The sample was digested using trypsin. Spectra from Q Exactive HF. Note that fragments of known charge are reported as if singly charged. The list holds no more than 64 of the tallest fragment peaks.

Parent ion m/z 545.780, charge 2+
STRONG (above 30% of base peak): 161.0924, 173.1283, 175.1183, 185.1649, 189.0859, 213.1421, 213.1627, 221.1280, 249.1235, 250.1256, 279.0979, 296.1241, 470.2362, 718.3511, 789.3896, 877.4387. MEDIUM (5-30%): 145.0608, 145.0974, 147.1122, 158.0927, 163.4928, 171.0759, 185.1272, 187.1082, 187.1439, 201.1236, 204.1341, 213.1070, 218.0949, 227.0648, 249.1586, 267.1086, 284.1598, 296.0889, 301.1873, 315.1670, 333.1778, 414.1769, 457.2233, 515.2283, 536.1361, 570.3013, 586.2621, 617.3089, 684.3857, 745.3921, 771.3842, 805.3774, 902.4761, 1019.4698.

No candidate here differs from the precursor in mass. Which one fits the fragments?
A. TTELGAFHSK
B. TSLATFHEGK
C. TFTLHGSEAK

Best fit: B
Series b and y, matched ions: 1 for A, 9 for B and 2 for C.

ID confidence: high, 99%
Peak labels:
- 147.11: y1
- 161.09: a2
- 171.08: b2-H2O
- 187.11: y2-NH3
- 189.09: b2
- 204.13: y2
- 284.16: b3-H2O
- 315.17: y3-H2O
- 333.18: y3
- 414.18: FHE internal
- 457.22: ATFH internal
- 470.24: y4
- 515.23: TFHE internal
- 617.31: y5
- 718.35: y6
- 771.38: y7-H2O
- 789.39: y7
- 902.48: y8